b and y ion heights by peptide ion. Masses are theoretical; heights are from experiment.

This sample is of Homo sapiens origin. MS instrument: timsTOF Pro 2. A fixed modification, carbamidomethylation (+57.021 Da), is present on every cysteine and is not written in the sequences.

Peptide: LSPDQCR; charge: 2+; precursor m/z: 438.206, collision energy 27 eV
  335.150: 18 [y2]
  463.208: 81 [y3]
  578.235: 100 [y4]
  675.288: 70 [y5]
  762.320: 8 [y6]

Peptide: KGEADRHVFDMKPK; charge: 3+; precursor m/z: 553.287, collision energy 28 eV
  244.166: 100 [y2]
  372.261: 43 [y3]
  501.230: 16 [b5]
  520.767: 8 [b9^2]
  578.281: 20 [b10^2]
  643.801: 24 [b11^2]
  657.331: 17 [b6]
  765.380: 39 [y13^2]
  765.396: 32 [y6]

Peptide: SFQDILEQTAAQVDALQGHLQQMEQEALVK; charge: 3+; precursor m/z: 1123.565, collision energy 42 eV
  363.166: 36 [b3]
  430.302: 28 [y4]
  478.193: 100 [b4]
  591.277: 70 [b5]
  704.361: 57 [b6]
  755.888: 52 [y13^2]
  819.917: 6 [y14^2]
  833.404: 34 [b7]
  911.978: 6 [y16^2]
  961.463: 31 [b8]
  969.491: 21 [y17^2]
  1019.025: 17 [y18^2]
  1027.003: 6 [b19^2]
  1062.510: 21 [b9]
  1075.545: 18 [y9]
  1083.055: 49 [y19^2]
  1083.545: 33 [b20^2]
  1118.573: 49 [y20^2]
  1133.547: 13 [b10]
  1154.092: 50 [y21^2]
  1203.604: 6 [y10]
  1204.584: 8 [b11]
  1204.616: 25 [y22^2]
  1268.645: 35 [y23^2]
  1316.688: 6 [y11]
  1332.643: 34 [b12]
  1333.166: 36 [y24^2]
  1389.708: 35 [y25^2]
  1431.711: 34 [b13]
  1446.250: 33 [y26^2]
  1503.764: 14 [y27^2]
  1638.827: 24 [y14]

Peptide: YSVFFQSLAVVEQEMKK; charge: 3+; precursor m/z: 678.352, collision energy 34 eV
  396.700: 98 [y6^2]
  531.287: 98 [y9^2]
  631.345: 81 [y11^2]
  695.374: 41 [y12^2]
  768.908: 90 [y13^2]
  792.392: 100 [y6]
  891.460: 16 [y7]
  935.493: 40 [y16^2]
  990.529: 48 [y8]
  1061.566: 19 [y9]
  1174.650: 17 [y10]
  1389.741: 36 [y12]
  1536.809: 16 [y13]

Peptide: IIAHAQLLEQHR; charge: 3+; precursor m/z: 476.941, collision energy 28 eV
  312.178: 23 [y2]
  317.687: 8 [b6^2]
  341.685: 22 [y5^2]
  435.271: 46 [b4]
  440.236: 25 [y3]
  497.775: 14 [y8^2]
  506.309: 34 [b5]
  566.305: 86 [y9^2]
  569.279: 100 [y4]
  601.823: 43 [y10^2]
  634.367: 7 [b6]
  658.365: 16 [y11^2]
  682.363: 53 [y5]
  747.451: 21 [b7]
  795.447: 43 [y6]
  923.506: 36 [y7]
  994.543: 66 [y8]
  1131.602: 14 [y9]

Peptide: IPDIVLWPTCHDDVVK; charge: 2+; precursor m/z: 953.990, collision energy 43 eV
  246.181: 15 [y2]
  326.171: 9 [b3]
  345.250: 24 [y3]
  439.255: 57 [b4]
  460.277: 18 [y4]
  538.324: 68 [b5]
  575.304: 41 [y5]
  651.408: 14 [b6]
  712.362: 24 [y6]
  837.487: 26 [b7]
  872.393: 48 [y7]
  973.441: 20 [y8]
  1070.494: 100 [y9]
  1195.618: 7 [b10]
  1256.573: 41 [y10]
  1369.657: 34 [y11]
  1468.725: 53 [y12]

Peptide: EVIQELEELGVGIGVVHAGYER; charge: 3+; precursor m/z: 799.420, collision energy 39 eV
  416.209: 58 [y7^2]
  465.743: 23 [y8^2]
  470.261: 63 [b4]
  494.254: 100 [y9^2]
  524.246: 27 [y4]
  550.796: 29 [y10^2]
  579.307: 40 [y11^2]
  595.283: 11 [y5]
  599.304: 48 [b5]
  628.841: 14 [y12^2]
  657.352: 97 [y13^2]
  713.894: 64 [y14^2]
  732.342: 77 [y6]
  778.415: 51 [y15^2]
  831.411: 13 [y7]
  841.430: 62 [b7]
  842.936: 74 [y16^2]
  899.478: 84 [y17^2]
  930.479: 11 [y8]
  964.000: 52 [y18^2]
  965.518: 31 [b19^2]
  970.473: 38 [b8]
  987.501: 11 [y9]
  1028.029: 51 [y19^2]
  1084.571: 53 [y20^2]
  1100.585: 23 [y10]
  1140.578: 23 [b10]
  1157.606: 47 [y11]
  1256.675: 41 [y12]
  1313.696: 27 [y13]
  1426.780: 31 [y14]